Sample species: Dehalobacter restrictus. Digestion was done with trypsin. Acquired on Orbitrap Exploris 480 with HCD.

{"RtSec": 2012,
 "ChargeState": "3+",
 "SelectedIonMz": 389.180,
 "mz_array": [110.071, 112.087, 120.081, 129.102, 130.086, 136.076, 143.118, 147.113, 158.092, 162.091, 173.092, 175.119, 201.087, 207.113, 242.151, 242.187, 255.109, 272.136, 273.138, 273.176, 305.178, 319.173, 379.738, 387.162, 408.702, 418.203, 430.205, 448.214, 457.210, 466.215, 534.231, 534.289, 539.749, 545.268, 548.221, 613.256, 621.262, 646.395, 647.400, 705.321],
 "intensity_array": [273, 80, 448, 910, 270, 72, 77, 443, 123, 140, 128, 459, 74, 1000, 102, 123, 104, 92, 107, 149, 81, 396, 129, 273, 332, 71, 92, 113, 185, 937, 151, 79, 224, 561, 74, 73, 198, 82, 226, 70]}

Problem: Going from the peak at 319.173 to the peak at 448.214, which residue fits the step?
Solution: The interval measures 129.041 and matches glutamate (E), residue mass 129.043.

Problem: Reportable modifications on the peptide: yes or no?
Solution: The answer is no.

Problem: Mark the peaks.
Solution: 175.119 (y1 +R), 319.173 (y3 +GS), 448.214 (y4 +E), 545.268 (y5 +P), 273.138 (y5++), 408.702 (y7++ +RD), 466.215 (y8++ +D), 539.749 (y9++ +F), 621.262 (b5), 158.092 (y1-NH3), 430.205 (y4-H2O), 457.210 (y8-H2O++), 207.113 (a2), 272.136 (internal DR), 387.162 (internal DRD), 534.231 (internal FDRD), 112.087 (imm. R-NH3), 120.081 (imm. F)

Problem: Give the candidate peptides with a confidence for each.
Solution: SFDRDPEGSR (99%)

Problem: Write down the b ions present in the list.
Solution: b5.

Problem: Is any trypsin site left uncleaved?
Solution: It contains 1, located after R4.